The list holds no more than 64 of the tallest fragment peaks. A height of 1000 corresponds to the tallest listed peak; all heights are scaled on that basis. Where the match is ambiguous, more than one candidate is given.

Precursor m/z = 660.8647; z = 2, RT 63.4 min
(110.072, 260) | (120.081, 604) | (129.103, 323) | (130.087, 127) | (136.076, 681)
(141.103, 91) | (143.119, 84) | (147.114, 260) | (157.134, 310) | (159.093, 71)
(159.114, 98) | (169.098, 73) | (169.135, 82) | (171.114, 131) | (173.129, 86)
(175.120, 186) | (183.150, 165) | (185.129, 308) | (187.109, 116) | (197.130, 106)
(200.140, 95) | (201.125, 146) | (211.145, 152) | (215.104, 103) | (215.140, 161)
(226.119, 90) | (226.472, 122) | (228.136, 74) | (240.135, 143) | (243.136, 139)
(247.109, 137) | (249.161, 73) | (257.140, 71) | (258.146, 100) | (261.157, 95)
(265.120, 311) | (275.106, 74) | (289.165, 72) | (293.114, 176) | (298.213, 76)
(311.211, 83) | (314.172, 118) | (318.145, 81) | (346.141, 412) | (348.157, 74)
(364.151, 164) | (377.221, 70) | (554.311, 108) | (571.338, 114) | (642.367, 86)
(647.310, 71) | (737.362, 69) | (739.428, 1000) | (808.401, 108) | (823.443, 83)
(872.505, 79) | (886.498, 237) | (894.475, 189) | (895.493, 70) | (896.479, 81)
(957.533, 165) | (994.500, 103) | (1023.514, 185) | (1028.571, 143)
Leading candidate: LAIEAFEVAMVK
Match probability: 99%
Alternative assignments: -
Mass error: -0.8 ppm | Explained intensity: 26% | Observed mass: 1319.715 Da | Residues whose order the peaks leave open: L1-A2, F6-A9, M10-V11
Assigned peaks: 120.081 = immonium F | 129.103 = y1-H2O | 130.087 = y1-NH3 | 147.114 = y1 | 157.134 = a2 | 185.129 = b2 | 298.213 = b3 | 314.172 = int. AIE | 348.157 = int. EAF | 377.221 = y3 | 823.443 = y7 | 894.475 = y8 | 1023.514 = y9
Looks chimeric with: EYAAFPAPWLR, charge 2, m/z 660.84; its peaks: 175.120 = y1 | 293.114 = b2 | 364.151 = b3 | 571.338 = y4 | 739.428 = y6 | 886.498 = y7 | 957.533 = y8 | 1028.571 = y9

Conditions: Proteins were cut into peptides with trypsin. The technique used to fragment the peptides was HCD.